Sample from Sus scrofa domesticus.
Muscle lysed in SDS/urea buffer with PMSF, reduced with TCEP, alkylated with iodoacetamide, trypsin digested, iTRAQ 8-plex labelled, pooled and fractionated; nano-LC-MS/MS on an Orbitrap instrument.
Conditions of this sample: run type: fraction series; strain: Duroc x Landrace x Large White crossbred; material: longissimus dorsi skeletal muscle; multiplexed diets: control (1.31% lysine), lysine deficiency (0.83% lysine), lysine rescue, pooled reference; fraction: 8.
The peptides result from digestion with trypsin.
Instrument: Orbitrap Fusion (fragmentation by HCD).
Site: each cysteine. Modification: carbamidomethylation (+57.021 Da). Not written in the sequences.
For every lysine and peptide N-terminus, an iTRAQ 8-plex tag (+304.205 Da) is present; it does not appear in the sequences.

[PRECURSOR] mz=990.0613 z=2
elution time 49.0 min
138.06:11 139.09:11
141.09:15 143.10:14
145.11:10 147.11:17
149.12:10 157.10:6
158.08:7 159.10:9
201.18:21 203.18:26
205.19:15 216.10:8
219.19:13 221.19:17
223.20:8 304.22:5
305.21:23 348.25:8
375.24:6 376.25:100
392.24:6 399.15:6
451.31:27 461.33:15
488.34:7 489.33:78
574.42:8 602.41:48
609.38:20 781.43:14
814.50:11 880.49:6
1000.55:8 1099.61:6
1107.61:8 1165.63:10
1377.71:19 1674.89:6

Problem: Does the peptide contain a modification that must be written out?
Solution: No reportable modification.

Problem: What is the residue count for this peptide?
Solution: The peptide has 14 residues.

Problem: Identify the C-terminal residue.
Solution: Lysine, symbol K.

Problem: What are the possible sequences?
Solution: AILPDGEVVGDSAK [almost certain, 99%]

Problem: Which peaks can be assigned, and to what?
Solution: 451.31 is y1; 609.38 is y3; 781.43 is y5; 880.49 is y6; 1165.63 is y9; 1377.71 is y11; 376.25 is b1; 489.33 is b2; 602.41 is b3; 814.50 is b5; 1000.55 is b7; 1099.61 is b8; 348.25 is a1; 461.33 is a2; 574.42 is a3; 157.10 is internal-VG